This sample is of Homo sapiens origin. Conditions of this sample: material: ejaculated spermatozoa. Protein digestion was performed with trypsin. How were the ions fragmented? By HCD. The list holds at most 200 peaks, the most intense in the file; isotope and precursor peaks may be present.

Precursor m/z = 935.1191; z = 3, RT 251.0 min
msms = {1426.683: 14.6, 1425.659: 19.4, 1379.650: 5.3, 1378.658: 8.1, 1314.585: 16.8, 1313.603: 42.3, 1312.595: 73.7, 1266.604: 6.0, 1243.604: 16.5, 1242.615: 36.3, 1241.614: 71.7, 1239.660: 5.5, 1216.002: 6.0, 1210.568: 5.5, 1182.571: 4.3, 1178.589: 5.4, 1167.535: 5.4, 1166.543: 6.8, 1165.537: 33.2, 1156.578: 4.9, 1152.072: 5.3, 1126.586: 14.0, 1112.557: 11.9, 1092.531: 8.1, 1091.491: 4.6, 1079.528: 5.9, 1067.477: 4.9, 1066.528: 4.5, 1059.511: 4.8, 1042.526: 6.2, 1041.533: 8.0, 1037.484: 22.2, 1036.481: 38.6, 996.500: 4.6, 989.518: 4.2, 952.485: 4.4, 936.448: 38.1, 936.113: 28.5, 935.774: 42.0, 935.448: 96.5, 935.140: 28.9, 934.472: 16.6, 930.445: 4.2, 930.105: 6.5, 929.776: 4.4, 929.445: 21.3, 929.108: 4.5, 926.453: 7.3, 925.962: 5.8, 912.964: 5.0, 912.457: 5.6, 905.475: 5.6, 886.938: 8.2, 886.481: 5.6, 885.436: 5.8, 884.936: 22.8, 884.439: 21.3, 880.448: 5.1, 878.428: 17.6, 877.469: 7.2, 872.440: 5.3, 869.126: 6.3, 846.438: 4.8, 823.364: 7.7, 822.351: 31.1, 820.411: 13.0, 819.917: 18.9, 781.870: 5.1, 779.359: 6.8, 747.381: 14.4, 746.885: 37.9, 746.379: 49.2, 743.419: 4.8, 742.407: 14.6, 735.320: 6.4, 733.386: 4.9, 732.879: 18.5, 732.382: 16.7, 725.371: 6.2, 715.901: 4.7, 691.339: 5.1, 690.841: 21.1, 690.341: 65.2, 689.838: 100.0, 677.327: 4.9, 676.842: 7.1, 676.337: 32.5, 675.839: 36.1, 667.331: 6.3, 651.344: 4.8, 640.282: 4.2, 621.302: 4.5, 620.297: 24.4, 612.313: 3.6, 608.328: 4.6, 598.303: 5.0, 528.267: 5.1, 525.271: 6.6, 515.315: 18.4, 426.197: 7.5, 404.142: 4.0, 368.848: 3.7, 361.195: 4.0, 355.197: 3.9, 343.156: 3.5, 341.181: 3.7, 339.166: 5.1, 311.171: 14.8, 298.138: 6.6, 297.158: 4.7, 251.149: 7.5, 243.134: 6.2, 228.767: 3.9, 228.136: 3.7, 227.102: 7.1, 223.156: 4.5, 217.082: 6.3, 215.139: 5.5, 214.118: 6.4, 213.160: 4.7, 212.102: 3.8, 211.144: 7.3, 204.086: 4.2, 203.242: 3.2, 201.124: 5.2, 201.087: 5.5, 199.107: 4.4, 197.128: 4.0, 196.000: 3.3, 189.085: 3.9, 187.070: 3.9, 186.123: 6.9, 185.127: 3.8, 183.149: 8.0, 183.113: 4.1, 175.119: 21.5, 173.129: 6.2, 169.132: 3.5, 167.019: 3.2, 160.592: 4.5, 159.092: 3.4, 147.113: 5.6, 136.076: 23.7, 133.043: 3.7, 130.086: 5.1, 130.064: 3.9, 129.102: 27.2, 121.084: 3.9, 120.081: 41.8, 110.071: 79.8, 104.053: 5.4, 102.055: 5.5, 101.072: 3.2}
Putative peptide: ANSIQLREEAEHLFETLSDQMWR
Match confidence: 0.99
Alternative assignments: none
Elemental formula: C121H187N35O40S
Precursor error: -1.4 ppm
Intensity explained: 54%
Bond coverage: 13 of 22
From protein: Tektin-5 (TEKT5, Q96M29)
Taxon: Homo sapiens
Fragment annotation:
ion	m/z
immonium Q	101.07
immonium E	102.06
immonium M	104.05
immonium H	110.07
immonium F	120.08
immonium F 13C	121.08
immonium W	159.09
internal-SI-CO	173.13
y1	175.12
internal-SI-H2O	183.11
internal-TL-H2O	197.13
internal-EA	201.09
internal-SI	201.12
internal-TL	215.14
internal-HL-CO	223.16
internal-HL	251.15
y2	361.20
b11-H2O(2+)	612.31
y4	620.30
y4 13C	621.30
b12(2+)	689.84
b12(2+) 13C	690.34
b12(2+) 13C2	690.84
b12(2+) 13C3	691.34
y5	735.32
b13(2+)	746.38
b13(2+) 13C	746.89
b13(2+) 13C2	747.38
y12(2+)	781.87
b14(2+)	819.92
y6	822.35
b15(2+)	884.44
b15(2+) 13C	884.94
b15(2+) 13C2	885.44
b16-H2O(2+)	925.96
b16-NH3(2+)	926.45
precursor-H2O(3+)	929.11
precursor-NH3(3+)	929.45
precursor-NH3(3+) 13C	929.78
precursor-NH3(3+) 13C2	930.11
precursor-NH3(3+) 13C3	930.45
y8	1036.48
y8 13C	1037.48
b9	1041.53
b19(2+)	1092.53
b10	1112.56
b20(2+)	1156.58
y9	1165.54
y9 13C	1166.54
b11	1241.61
b11 13C	1242.62
y10	1312.60
y10 13C	1313.60
b12	1378.66
y11	1425.66